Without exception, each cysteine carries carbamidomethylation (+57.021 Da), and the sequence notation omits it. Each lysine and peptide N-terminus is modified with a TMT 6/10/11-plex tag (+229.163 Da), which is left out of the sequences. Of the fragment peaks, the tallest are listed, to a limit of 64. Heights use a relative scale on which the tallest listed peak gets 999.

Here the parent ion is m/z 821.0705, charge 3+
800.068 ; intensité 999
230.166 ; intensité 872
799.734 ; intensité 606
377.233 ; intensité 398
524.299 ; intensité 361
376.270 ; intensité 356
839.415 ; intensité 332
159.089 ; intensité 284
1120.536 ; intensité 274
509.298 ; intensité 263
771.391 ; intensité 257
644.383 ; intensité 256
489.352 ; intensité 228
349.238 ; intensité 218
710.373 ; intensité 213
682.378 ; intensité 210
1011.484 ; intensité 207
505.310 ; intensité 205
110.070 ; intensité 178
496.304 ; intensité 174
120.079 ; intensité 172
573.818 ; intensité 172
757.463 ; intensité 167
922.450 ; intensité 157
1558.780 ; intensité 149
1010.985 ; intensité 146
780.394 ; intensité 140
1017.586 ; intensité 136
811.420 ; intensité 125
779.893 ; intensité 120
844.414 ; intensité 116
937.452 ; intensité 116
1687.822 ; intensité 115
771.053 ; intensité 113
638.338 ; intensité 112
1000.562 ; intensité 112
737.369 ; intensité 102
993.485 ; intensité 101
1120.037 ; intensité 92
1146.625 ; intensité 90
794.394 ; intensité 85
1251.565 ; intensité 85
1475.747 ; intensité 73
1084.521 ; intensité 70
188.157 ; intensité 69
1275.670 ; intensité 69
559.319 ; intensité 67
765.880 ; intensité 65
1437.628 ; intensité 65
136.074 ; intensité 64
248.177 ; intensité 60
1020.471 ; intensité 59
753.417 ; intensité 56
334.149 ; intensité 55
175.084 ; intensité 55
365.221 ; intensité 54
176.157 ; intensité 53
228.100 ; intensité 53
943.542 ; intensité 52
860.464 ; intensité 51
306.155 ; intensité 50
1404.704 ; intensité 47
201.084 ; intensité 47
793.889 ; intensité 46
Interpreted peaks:
* 376.270 = y1
* 505.310 = y2
* 1017.586 = y6
* 509.298 = y6(2+)
* 1146.625 = y7
* 573.818 = y7(2+)
* 1275.670 = y8
* 638.338 = y8(2+)
* 1404.704 = y9
* 1475.747 = y10
* 377.233 = b1
* 524.299 = b2
* 710.373 = b3
* 839.415 = b4
* 644.383 = y3-NH3
* 757.463 = y4-NH3
* 943.542 = y5-NH3
* 1000.562 = y6-NH3
* 1558.780 = y11-CH4SO
* 1687.822 = y12-CH4SO
* 922.450 = b5-CH4SO
* 993.485 = b6-CH4SO
* 1251.565 = b8-CH4SO
* 1437.628 = b10-CH4SO
* 349.238 = a1
* 496.304 = a2
* 682.378 = a3
* 811.420 = a4
* 799.734 = parent-CH4SO(3+)
* 201.084 = int AE
* 306.155 = int FW-CO
* 334.149 = int FW
* 120.079 = Imm-F
* 159.089 = Imm-W
* 230.166 = intact tag
* 800.068 = parent-CH4SO(3+) isotope
Candidate: FFWEM(ox)AEEEGWIREK, probability 99%
Molecular formula: C109[13C]8H167N23[15N]2O31S
Error: -11.9 ppm
Backbone bonds with an ion: 11 of 14
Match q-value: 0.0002
Source protein: Spectrin beta chain, non-erythrocytic 1 (Sptbn1, Q62261)
Precursor neutral mass: 2460.190 Da
Order not shown by the fragments: G10-R13

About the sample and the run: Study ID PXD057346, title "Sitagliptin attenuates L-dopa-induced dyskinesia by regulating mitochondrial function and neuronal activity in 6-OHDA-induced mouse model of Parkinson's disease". Organism(s): Mus musculus. Sample conditions: run type: fraction series; material: striatum; mixed conditions: vehicle + L-dopa and sitagliptin + L-dopa; fraction: fraction 03. enzyme=trypsin. Fragment spectra were generated by HCD and measured on Orbitrap Exploris 240.